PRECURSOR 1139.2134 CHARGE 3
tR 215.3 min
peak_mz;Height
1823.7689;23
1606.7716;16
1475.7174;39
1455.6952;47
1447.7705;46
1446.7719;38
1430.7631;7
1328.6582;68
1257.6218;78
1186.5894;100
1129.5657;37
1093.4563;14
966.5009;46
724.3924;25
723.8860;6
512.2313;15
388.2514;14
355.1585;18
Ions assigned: 355.1585 = internal PEQ, 388.2514 = y4, 966.5009 = y9, 1129.5657 = y10, 1186.5894 = y11, 1257.6218 = y12, 1328.6582 = y13, 1455.6952 = b16, 1475.7174 = y14, 1606.7716 = y15
Possible identities:
1. LSTPKELGGAGGDGTNPEQMFAAGYSAC[Carbamidomethyl]FIGALK | probable
Modified residues: carbamidomethylation on C28; Chemical formula: C149H231N39O49S2; Calculated mass: 3414.6224 Da; Intensity explained: 73%; Organism: Pseudomonas putida

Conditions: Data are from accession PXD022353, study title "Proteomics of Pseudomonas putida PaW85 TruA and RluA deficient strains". Sample: Pseudomonas putida KT2440. Sample details: strain: PaW85 (KT2440 isogenic); material: whole cells; genotype: wild type; medium: M9 glucose + casamino acids; time: mid-log phase. The proteins underwent trypsin digestion. Instrument for these spectra: LTQ Orbitrap XL.